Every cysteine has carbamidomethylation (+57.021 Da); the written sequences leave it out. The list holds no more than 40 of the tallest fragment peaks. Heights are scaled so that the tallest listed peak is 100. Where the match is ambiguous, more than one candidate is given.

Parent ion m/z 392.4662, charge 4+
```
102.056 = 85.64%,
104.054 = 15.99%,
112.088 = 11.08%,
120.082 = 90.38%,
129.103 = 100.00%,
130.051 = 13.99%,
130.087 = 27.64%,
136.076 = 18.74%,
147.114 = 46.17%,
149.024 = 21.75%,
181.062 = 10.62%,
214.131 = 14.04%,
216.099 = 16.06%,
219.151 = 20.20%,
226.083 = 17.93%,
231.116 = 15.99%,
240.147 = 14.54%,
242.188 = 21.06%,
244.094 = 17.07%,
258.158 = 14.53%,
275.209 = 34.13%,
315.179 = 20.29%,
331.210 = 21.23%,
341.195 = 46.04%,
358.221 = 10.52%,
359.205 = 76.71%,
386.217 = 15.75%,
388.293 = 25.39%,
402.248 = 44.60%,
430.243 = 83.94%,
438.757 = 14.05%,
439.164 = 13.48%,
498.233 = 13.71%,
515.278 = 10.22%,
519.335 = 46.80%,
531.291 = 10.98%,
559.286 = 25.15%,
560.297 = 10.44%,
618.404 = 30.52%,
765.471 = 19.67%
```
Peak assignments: [(147.114, "y1"), (275.209, "y2"), (388.293, "y3"), (519.335, "y4"), (618.404, "y5"), (765.471, "y6"), (258.158, "b2"), (359.205, "b3"), (430.243, "b4"), (559.286, "b5"), (129.103, "y1-H2O"), (130.087, "y1-NH3"), (438.757, "y7-H2O(2+)"), (560.297, "y9-H2O(2+)"), (240.147, "b2-H2O"), (341.195, "b3-H2O"), (331.210, "a3"), (402.248, "a4"), (531.291, "a5"), (216.099, "int. EN-CO"), (226.083, "int. EN-H2O"), (231.116, "int. VM"), (242.188, "int. LK"), (244.094, "int. EN"), (102.056, "immonium E"), (104.054, "immonium M"), (112.088, "immonium R-NH3"), (120.082, "immonium F")]
Assignment: RTTAENEFVMLKK
Confidence: 0.99
PTMs: none
Elemental formula: C68H115N19O21S
Theoretical neutral mass: 1565.8236 Da
Mass error: +7.7 ppm
Bond coverage: 10 of 12
From protein: Keratin, type II cytoskeletal 5 (KRT5, P13647)
Protein's organism: Homo sapiens

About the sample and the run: This sample is of Homo sapiens origin. Experimental condition: material: cell line; clinical group: cervical cancer; strain: ME180. Digest: trypsin. Method used for fragmentation: HCD.